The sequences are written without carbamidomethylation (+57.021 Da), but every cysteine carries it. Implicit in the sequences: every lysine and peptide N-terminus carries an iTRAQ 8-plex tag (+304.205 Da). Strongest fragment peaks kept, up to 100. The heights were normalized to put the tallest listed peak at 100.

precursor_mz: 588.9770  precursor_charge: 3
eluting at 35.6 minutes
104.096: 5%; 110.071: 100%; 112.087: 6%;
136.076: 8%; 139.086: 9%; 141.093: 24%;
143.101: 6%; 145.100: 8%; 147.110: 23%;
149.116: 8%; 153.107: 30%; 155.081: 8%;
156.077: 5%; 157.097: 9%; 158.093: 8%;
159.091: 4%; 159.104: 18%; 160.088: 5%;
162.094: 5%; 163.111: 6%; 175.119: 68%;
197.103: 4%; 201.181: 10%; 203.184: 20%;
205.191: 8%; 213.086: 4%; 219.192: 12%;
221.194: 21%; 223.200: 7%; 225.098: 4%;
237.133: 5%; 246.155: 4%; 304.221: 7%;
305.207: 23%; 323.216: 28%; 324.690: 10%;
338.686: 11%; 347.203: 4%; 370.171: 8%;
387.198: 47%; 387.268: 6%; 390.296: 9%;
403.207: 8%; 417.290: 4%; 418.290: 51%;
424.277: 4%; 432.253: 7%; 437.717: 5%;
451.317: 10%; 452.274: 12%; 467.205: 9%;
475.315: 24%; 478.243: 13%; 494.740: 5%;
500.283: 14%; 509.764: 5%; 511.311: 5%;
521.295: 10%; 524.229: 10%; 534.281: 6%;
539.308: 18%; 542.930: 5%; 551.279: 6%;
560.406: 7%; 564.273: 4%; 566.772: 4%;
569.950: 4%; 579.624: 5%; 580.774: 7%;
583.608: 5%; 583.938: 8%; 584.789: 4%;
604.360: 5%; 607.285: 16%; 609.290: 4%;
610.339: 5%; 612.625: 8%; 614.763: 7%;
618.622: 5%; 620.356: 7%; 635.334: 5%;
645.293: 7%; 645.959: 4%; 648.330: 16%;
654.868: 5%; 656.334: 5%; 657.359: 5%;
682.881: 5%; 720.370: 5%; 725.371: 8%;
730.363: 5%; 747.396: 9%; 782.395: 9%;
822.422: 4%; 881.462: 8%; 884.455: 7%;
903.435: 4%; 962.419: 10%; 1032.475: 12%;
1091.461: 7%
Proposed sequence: NDTFVHVTDLSGR [0.99]
PTMs: only the fixed ones | Theoretical neutral mass: 1763.9109 Da | Precursor error: -1.0 ppm | Intensity explained: 24% | Cleavages seen: 9 of 12
Explained peaks:
y1 175.12
y3++ 160.09
y4 432.25
y6 648.33
y7 747.40
y8 884.46
b2 534.28
b3 635.33
b4 782.40
b5 881.46
b6++ 509.76
y1-NH3 158.09
y7-NH3 730.36
immonium H 110.07
immonium R-NH3 112.09

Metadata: The material is from Penaeus vannamei. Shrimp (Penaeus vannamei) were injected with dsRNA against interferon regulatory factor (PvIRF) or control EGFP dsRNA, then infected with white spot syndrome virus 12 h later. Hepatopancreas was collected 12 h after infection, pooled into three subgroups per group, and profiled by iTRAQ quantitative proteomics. Experimental condition: material: hepatopancreas; treatment: white spot syndrome virus infection; time: 12 h post infection. The protease used was trypsin. Instrument used: Q Exactive HF.